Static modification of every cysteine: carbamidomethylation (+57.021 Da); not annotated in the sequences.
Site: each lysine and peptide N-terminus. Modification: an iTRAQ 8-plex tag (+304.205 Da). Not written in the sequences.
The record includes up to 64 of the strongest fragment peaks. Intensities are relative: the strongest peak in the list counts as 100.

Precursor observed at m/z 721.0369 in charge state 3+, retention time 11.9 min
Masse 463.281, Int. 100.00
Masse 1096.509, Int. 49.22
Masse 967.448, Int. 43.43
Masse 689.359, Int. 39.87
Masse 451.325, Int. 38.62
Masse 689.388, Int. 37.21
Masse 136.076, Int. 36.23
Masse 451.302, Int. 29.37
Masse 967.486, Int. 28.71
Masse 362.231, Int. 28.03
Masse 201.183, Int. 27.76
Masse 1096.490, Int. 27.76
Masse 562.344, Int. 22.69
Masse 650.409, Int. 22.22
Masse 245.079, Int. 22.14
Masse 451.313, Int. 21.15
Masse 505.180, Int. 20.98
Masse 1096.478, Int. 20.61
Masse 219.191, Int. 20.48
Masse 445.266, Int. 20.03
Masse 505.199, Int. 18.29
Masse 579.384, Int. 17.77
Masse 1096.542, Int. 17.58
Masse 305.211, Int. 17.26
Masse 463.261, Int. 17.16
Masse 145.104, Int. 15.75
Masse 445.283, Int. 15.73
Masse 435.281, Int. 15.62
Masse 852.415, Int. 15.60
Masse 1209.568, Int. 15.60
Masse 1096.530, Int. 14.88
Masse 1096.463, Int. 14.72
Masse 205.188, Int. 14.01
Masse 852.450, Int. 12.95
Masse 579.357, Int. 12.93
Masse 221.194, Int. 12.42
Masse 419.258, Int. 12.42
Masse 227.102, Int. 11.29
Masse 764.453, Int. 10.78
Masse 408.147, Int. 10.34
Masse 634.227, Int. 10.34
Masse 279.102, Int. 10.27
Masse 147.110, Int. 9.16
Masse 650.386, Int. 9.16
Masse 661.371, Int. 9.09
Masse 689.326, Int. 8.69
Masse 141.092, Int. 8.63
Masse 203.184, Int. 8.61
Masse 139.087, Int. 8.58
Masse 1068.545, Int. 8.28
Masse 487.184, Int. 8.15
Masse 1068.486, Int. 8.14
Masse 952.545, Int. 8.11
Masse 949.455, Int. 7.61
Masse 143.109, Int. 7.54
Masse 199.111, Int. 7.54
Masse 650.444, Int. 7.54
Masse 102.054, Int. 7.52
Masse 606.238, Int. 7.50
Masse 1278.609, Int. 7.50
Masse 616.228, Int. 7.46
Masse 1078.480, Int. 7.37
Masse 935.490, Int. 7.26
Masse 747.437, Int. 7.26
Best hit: GTPEYDELSTNAQK (confidence 99%)
PTMs: only the fixed ones; Precursor mass error: -12.5 ppm; Backbone bonds with an ion: 11 of 13; Precursor neutral mass: 2160.089 Da; Residues whose order the peaks leave open: P3-E4, S9-T10
Explained peaks:
Masse 463.281, Int. 100.00 "b2"
Masse 1096.509, Int. 49.22 "b7"
Masse 967.448, Int. 43.43 "?"
Masse 689.359, Int. 39.87 "?"
Masse 451.325, Int. 38.62 "?"
Masse 689.388, Int. 37.21 "b4"
Masse 136.076, Int. 36.23 "imm(Y)"
Masse 451.302, Int. 29.37 "?"
Masse 967.486, Int. 28.71 "b6"
Masse 362.231, Int. 28.03 "b1"
Masse 201.183, Int. 27.76 "?"
Masse 1096.490, Int. 27.76 "?"
Masse 562.344, Int. 22.69 "y2-NH3"
Masse 650.409, Int. 22.22 "y3"
Masse 245.079, Int. 22.14 "DE internal"
Masse 451.313, Int. 21.15 "y1"
Masse 505.180, Int. 20.98 "?"
Masse 1096.478, Int. 20.61 "?"
Masse 219.191, Int. 20.48 "?"
Masse 445.266, Int. 20.03 "b2-H2O"
Masse 505.199, Int. 18.29 "?"
Masse 579.384, Int. 17.77 "y2"
Masse 1096.542, Int. 17.58 "?"
Masse 305.211, Int. 17.26 "cleaved tag"
Masse 463.261, Int. 17.16 "?"
Masse 145.104, Int. 15.75 "?"
Masse 445.283, Int. 15.73 "?"
Masse 435.281, Int. 15.62 "a2"
Masse 852.415, Int. 15.60 "?"
Masse 1209.568, Int. 15.60 "?"
Masse 1096.530, Int. 14.88 "?"
Masse 1096.463, Int. 14.72 "?"
Masse 205.188, Int. 14.01 "?"
Masse 852.450, Int. 12.95 "b5"
Masse 579.357, Int. 12.93 "?"
Masse 221.194, Int. 12.42 "?"
Masse 419.258, Int. 12.42 "?"
Masse 227.102, Int. 11.29 "PE internal"
Masse 764.453, Int. 10.78 "y4"
Masse 408.147, Int. 10.34 "?"
Masse 634.227, Int. 10.34 "?"
Masse 279.102, Int. 10.27 "?"
Masse 147.110, Int. 9.16 "?"
Masse 650.386, Int. 9.16 "?"
Masse 661.371, Int. 9.09 "?"
Masse 689.326, Int. 8.69 "?"
Masse 141.092, Int. 8.63 "?"
Masse 203.184, Int. 8.61 "?"
Masse 139.087, Int. 8.58 "?"
Masse 1068.545, Int. 8.28 "?"
Masse 487.184, Int. 8.15 "?"
Masse 1068.486, Int. 8.14 "?"
Masse 952.545, Int. 8.11 "y6"
Masse 949.455, Int. 7.61 "b6-H2O"
Masse 143.109, Int. 7.54 "?"
Masse 199.111, Int. 7.54 "?"
Masse 650.444, Int. 7.54 "?"
Masse 102.054, Int. 7.52 "imm(E)"
Masse 606.238, Int. 7.50 "?"
Masse 1278.609, Int. 7.50 "b9-H2O"
Masse 616.228, Int. 7.46 "?"
Masse 1078.480, Int. 7.37 "b7-H2O"
Masse 935.490, Int. 7.26 "?"
Masse 747.437, Int. 7.26 "y4-NH3"

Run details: Source species: Arachis hypogaea. Conditions of this sample: run type: fraction series; material: shell; extract: high-pH reversed-phase peptide fraction; itraq channels: mixed treatment conditions. Digestion of the proteins employed trypsin. These spectra were measured on TripleTOF 5600.